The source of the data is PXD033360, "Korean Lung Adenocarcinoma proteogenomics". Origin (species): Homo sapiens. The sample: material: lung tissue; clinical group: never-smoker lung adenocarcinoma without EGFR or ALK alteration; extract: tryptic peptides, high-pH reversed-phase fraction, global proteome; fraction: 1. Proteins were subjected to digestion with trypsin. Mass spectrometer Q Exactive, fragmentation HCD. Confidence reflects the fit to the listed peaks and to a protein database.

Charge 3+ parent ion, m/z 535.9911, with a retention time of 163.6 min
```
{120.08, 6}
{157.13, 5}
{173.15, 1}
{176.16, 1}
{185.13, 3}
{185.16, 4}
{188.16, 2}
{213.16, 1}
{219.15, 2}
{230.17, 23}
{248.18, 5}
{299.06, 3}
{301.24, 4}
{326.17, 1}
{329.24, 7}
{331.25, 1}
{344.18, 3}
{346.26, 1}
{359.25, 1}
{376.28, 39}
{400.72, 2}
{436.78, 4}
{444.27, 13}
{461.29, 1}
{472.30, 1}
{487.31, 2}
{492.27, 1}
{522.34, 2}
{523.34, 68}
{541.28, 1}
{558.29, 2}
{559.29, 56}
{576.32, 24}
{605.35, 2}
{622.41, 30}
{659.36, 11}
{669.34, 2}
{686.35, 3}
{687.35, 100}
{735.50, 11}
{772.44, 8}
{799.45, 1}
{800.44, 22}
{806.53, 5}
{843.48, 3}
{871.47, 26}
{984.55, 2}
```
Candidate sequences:
1. [TMT6plex]-VDDQIAIVFK[TMT6plex], 99%
Modified residues: a TMT 6/10/11-plex tag on the N-terminus and a TMT 6/10/11-plex tag on K10 | Calculated mass: 1604.9543 Da | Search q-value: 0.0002 | Taxon: Homo sapiens | Measured neutral mass: 1604.951 Da | Stretches of unproven order: none
Annotated peaks: 687.35 (b4); 523.34 (y2); 559.29 (b3); 376.28 (y1); 622.41 (y3); 871.47 (b6); 230.17 (tag ion); 800.44 (b5); 444.27 (b2); 659.36 (a4); 735.50 (y4); 772.44 (a5); 329.24 (b1); 120.08 (imm F); 157.13 (int IA-CO); 806.53 (y5); 185.16 (int IV-CO); 301.24 (a1); 185.13 (int IA); 843.48 (a6); 984.55 (b7); 669.34 (b4-H2O); 213.16 (int IV); 359.25 (y1-NH3); 541.28 (b3-H2O)